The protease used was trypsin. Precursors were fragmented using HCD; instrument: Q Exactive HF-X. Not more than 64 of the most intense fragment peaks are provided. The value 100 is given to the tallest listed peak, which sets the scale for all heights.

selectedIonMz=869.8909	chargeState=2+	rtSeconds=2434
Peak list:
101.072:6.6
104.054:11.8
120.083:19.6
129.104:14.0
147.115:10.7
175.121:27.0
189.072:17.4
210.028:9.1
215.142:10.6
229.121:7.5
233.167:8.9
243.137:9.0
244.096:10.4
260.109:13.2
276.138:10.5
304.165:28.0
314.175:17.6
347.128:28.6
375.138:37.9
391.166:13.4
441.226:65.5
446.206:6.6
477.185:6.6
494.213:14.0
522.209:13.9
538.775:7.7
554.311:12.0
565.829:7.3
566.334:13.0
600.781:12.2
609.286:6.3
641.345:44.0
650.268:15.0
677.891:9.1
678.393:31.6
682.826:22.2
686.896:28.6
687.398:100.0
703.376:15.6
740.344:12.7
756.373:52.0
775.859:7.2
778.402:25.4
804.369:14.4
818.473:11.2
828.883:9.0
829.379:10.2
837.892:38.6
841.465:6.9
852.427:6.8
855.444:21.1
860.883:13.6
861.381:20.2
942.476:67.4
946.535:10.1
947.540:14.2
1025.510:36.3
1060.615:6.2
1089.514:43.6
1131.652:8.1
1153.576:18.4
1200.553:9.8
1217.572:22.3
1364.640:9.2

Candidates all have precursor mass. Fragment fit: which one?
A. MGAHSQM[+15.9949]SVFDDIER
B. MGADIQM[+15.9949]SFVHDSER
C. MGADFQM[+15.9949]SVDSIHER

The answer is C.

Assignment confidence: confident, 99%
Annotation: 101.072 [immonium Q], 104.054 [immonium M], 120.083 [immonium F], 175.121 [y1], 189.072 [b2], 244.096 [GAD internal], 260.109 [b3], 276.138 [FQ internal], 304.165 [y2], 375.138 [b4], 391.166 [DFQ internal], 441.226 [y3], 494.213 [a5], 522.209 [b5], 554.311 [y4], 600.781 [y10-NH3 2+], 609.286 [y10 2+], 641.345 [y5], 650.268 [b6], 682.826 [y11 2+], 740.344 [y12 2+], 756.373 [y6], 775.859 [y13 2+], 804.369 [y14 2+], 837.892 [parent-CH4SO 2+], 855.444 [y7], 860.883 [parent-H2O 2+], 861.381 [parent-NH3 2+], 942.476 [y8], 1025.510 [y9-CH4SO], 1089.514 [y9], 1153.576 [y10-CH4SO], 1200.553 [y10-NH3], 1217.572 [y10], 1364.640 [y11]